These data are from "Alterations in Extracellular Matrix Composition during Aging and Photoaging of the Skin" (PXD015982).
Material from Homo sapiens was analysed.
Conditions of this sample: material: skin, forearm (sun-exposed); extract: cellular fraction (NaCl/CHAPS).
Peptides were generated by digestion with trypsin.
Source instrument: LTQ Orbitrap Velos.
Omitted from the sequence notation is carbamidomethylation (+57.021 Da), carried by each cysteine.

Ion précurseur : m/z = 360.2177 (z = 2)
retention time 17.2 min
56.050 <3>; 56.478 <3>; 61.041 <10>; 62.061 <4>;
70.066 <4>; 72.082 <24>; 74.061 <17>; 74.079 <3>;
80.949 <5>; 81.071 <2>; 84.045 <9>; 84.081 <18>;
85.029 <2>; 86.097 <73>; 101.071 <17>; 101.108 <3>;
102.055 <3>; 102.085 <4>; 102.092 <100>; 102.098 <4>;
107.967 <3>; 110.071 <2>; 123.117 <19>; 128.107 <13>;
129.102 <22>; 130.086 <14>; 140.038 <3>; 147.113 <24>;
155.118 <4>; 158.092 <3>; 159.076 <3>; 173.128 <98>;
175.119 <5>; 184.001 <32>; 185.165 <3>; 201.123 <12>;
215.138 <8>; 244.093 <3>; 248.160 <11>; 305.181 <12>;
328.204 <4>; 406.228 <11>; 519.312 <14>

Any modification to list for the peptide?
None.

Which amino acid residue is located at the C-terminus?
Lysine, symbol K.

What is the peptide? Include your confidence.
1. TVLTGTK	0.98

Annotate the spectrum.
72.082: imm(V)
74.061: a1
84.081: imm(K-NH3)
86.097: imm(L/I)
101.108: imm(K)
129.102: y1-H2O
130.086: y1-NH3
147.113: y1
159.076: int. TG
173.128: a2
201.123: b2
215.138: int. LT
248.160: y2
305.181: y3
406.228: y4
519.312: y5

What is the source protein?
Perilipin-4 (PLIN4, Q96Q06), residues 196 to 202.